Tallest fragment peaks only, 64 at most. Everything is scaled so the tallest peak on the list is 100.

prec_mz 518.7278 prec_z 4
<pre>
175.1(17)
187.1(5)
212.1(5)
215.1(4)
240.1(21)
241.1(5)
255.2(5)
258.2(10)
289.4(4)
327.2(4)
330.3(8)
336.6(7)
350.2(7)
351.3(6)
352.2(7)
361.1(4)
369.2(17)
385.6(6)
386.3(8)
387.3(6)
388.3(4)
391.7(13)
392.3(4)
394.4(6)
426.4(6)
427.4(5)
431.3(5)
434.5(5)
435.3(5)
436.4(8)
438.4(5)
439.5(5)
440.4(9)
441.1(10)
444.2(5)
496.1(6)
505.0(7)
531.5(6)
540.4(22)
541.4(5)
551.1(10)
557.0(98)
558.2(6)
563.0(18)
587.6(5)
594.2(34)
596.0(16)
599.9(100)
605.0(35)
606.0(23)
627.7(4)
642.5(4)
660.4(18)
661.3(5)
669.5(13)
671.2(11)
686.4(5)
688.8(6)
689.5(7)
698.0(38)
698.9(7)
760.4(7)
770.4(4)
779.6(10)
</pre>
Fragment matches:
  175.1 y1
  289.4 y2
  671.2 y5
  770.4 y6
  436.4 y7²⁺
  505.0 y8²⁺
  605.0 y10²⁺
  669.5 y11²⁺
  698.0 y12²⁺
  779.6 y13²⁺
  563.0 y14³⁺
  258.2 b2
  596.0 y10-H2O²⁺
  240.1 b2-H2O
  369.2 b3-H2O
  540.4 y4 or y9²⁺
  660.4 b5-H2O or y11-H2O²⁺
Call: EQEQYGEEAHTVMNHNR - very high
Molecular formula: C84H126N28O32S
Calculated mass: 2070.8814 Da
Share of listed intensity explained: 35%
Cleavages seen: 12 of 16
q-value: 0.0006
Precursor neutral mass: 2070.882 Da
Order not shown by the fragments: E1-Q2, E8-A9, M13-H15

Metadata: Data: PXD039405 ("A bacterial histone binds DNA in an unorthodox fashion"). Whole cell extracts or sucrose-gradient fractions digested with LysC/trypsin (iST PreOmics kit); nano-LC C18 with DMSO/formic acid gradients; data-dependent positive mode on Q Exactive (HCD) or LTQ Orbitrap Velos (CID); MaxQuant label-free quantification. The sample: organism: Bdellovibrio bacteriovorus; material: cells; extract: sucrose gradient top fraction (soluble cytosolic proteins); method: LTQ Orbitrap Velos, CID, 120 min stepped gradient. Enzyme used for proteolysis: trypsin. Ion dissociation was performed by CID. Low-resolution MS/MS; allow 0.5 m/z on fragment masses.